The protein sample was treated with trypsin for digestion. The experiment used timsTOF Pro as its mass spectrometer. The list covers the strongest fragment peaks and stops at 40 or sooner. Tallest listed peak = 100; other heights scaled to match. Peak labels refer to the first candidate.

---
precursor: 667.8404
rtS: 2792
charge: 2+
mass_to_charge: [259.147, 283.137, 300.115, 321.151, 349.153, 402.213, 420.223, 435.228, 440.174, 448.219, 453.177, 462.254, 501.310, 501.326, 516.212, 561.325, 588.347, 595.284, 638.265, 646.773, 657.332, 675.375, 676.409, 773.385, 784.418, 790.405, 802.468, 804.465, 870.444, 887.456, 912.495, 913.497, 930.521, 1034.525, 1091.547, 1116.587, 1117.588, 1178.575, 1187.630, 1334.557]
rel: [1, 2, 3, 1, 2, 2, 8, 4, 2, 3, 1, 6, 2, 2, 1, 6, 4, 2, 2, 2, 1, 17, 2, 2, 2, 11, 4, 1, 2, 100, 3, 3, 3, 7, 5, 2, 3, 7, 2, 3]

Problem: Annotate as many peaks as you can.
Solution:
501.310,y5
588.347,y6 +S
675.375,y7 +S
790.405,y8 +D
887.456,y9 +P
1034.525,y10 +F
1091.547,y11 +G
1178.575,y12 +S
448.219,b5
773.385,y8-NH3
435.228,y9-H2O(2+)
283.137,b4-H2O
420.223,a5

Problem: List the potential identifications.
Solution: GVSGFPDSSAVVGR
Certainty: 99%
Probably co-isolated: FAGEQQIVSEVK/2 at m/z 667.85, with y4 462.254, y5 561.325, y7 802.468, y8 930.521, y10 1116.587, y11 1187.630